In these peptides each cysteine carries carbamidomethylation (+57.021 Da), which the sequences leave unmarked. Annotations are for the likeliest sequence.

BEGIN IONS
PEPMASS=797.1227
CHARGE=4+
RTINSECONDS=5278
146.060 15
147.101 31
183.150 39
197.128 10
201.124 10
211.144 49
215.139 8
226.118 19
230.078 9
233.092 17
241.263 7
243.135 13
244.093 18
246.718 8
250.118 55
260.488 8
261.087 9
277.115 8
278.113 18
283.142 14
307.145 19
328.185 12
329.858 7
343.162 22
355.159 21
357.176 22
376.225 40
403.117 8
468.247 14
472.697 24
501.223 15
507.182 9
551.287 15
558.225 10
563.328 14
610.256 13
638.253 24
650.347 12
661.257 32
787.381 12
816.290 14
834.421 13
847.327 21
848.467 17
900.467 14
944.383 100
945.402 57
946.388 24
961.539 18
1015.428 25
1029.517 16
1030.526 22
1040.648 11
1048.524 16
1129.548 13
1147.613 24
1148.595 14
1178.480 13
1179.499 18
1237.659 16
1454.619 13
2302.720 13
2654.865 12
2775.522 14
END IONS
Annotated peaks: 307.145 y2+, 501.223 y4+, 661.257 y5+, 847.327 y6+, 944.383 y7+, 472.697 y7++, 1015.428 y8+, 1178.480 y9+, 1454.619 y11+, 278.113 b2+, 507.182 b4+, 261.087 b2-NH3+, 250.118 a2+, 328.185 internal DIV, 343.162 internal NDI, 638.253 internal PWCGH
ID: NYNDIVLDDTKDVLIEFYAPWCGHCK, 0.90
Explained intensity: 34% | Cleavages seen: 10 of 25 | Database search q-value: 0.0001 | Source protein: Protein disulfide-isomerase (MMYC01_208773, A0A175VSH5) | Position in protein: 364-389

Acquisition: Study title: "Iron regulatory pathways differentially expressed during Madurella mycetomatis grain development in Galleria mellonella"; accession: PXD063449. Organism: Madurella mycetomatis. Conditions of this sample: strain: MM55; material: mycelia; treatment: iron limitation; time: 7 days; medium: iron-deplete yeast nitrogen base with glucose and glutamine, pH 6.5; extract: SDS lysate, FASP tryptic digest. Digestion of the proteins employed trypsin. Mass spectrometer: Q Exactive. Fragmentation method: HCD.